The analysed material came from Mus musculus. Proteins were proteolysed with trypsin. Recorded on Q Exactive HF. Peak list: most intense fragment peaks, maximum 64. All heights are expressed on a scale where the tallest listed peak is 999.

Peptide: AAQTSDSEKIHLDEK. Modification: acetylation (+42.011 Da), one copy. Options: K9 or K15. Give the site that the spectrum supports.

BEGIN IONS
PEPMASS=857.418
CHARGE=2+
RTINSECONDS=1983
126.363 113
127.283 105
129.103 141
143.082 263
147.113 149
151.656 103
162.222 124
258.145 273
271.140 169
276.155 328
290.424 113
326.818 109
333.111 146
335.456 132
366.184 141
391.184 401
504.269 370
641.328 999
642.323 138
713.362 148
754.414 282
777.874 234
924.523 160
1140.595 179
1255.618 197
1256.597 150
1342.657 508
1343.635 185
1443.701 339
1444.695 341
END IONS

The assignment to K9 agrees with y2 at 276.155, y3 at 391.184 and y4 at 504.269, while the assignment to K15 does not. Modified at K9: AAQTSDSEK[+42.0106]IHLDEK.

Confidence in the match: very strong
Ion assignments: {"641.33": "y5", "1342.66": "y11", "391.18": "y3", "504.27": "y4", "1444.70": "y12 isotope", "1443.70": "y12", "276.16": "y2", "754.41": "y6", "258.15": "y2-H2O", "143.08": "b2", "777.87": "y13-NH3++", "1255.62": "y10", "1140.60": "y9", "271.14": "b3", "924.52": "y7", "147.11": "y1", "129.10": "y1-H2O"}